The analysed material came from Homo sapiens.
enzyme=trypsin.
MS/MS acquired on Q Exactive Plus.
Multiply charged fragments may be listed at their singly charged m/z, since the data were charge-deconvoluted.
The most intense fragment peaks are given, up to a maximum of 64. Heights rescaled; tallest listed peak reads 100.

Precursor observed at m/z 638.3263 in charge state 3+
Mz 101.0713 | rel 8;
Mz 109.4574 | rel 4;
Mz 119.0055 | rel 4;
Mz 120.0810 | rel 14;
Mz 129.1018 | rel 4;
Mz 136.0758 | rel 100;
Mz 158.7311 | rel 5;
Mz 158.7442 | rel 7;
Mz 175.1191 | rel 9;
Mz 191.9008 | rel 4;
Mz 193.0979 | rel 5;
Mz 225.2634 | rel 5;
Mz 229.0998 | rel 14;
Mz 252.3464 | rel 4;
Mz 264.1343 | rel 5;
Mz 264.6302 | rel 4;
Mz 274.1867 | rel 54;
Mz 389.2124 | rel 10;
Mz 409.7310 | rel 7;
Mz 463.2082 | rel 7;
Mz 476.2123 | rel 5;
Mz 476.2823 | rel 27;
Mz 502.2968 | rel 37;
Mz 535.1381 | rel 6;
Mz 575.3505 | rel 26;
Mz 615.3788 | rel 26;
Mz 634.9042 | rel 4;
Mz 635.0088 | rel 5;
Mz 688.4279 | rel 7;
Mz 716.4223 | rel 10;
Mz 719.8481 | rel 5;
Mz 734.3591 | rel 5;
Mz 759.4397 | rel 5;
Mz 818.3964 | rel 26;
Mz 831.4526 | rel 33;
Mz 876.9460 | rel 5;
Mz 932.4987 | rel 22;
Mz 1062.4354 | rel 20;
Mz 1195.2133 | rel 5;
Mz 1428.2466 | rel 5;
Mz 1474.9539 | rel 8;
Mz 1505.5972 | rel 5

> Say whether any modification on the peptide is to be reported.
Modifications to report: none.

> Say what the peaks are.
136.0758 -> immonium Y | 274.1867 -> y2+ | 502.2968 -> y4+ | 831.4526 -> y7+ | 615.3788 -> y5+ | 818.3964 -> b7+ | 932.4987 -> y8+ | 389.2124 -> y3+ | 716.4223 -> y6+ | 175.1191 -> y1+ | 101.0713 -> a1+ | 264.1343 -> a2+

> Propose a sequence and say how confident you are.
QYLQEVGYTDTILDVR (confidence 0.99)

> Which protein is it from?
Striatin-3 (STRN3, Q13033), residues 181 to 196.